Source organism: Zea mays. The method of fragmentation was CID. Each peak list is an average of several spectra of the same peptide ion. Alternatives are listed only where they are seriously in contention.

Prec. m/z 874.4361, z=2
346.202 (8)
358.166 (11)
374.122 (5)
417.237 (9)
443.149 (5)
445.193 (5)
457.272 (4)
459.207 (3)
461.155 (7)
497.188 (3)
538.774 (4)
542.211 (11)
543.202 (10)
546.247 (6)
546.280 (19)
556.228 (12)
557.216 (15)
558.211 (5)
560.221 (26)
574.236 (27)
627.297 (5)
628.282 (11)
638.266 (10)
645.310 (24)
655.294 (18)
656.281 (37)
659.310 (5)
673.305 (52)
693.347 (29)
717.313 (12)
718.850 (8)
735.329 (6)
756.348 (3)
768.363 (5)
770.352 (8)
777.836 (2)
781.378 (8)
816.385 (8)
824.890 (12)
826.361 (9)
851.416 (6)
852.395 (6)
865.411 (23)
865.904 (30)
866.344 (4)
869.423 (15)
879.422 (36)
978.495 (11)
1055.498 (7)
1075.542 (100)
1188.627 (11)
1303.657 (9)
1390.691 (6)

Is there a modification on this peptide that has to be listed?
None.

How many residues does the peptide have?
Residue count: 17.

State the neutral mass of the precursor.
The expression (m/z − 1.00728) × 2 evaluates to 1746.858 Da.

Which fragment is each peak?
m/z 346.202: y4
m/z 417.237: y5
m/z 546.280: y6
m/z 693.347: y7
m/z 879.422: y8
m/z 978.495: y9
m/z 1075.542: y10
m/z 1188.627: y11
m/z 1303.657: y12
m/z 1390.691: y13
m/z 781.378: y15^2
m/z 824.890: y16^2
m/z 358.166: b4
m/z 445.193: b5
m/z 560.221: b6
m/z 673.305: b7
m/z 770.352: b8
m/z 869.423: b9
m/z 1055.498: b10
m/z 816.385: y16-NH3^2
m/z 542.211: b6-H2O
m/z 543.202: b6-NH3
m/z 655.294: b7-H2O
m/z 656.281: b7-NH3
m/z 851.416: b9-H2O
m/z 852.395: b9-NH3
m/z 645.310: a7
m/z 865.411: precursor-H2O^2
m/z 865.904: precursor-NH3^2
m/z 374.122: int(GNSD)
m/z 659.310: int(PVWFE)

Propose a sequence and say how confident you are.
1. VSGNSDLPVWFEAGAAK, 0.99

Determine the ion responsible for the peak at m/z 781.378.
The peak at m/z 781.378 belongs to y15^2, i.e. the last 15 residues (GNSDLPVWFEAGAAK), charge 2+.